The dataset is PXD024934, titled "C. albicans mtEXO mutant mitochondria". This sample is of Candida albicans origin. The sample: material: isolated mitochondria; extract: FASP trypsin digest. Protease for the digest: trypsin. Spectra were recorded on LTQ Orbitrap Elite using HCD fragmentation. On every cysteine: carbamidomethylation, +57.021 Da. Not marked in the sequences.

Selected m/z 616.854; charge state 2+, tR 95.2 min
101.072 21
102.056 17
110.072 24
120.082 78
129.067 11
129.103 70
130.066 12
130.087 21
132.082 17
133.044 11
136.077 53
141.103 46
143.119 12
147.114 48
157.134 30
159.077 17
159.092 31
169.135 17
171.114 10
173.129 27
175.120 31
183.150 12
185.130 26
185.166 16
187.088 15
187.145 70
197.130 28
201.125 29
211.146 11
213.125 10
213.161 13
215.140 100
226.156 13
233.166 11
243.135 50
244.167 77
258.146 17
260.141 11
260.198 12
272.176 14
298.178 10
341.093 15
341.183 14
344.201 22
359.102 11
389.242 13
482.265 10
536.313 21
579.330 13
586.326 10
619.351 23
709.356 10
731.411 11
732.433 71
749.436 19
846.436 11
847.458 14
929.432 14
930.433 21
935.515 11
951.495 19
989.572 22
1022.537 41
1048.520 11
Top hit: IETGVPVFLEK at M+1
Match probability: 0.80
Precursor neutral mass: 1231.693 Da (M+1 peak)
Fragment matches: 147.11 [y1] | 389.24 [y3] | 536.31 [y4] | 732.43 [y6] | 989.57 [y9] | 243.14 [b2] | 129.10 [y1-H2O] | 130.09 [y1-NH3] | 258.15 [y2-H2O] | 482.27 [b5-H2O] | 215.14 [a2] | 344.20 [int PVF] | 586.33 [int PVFLE] | 102.06 [imm E] | 120.08 [imm F]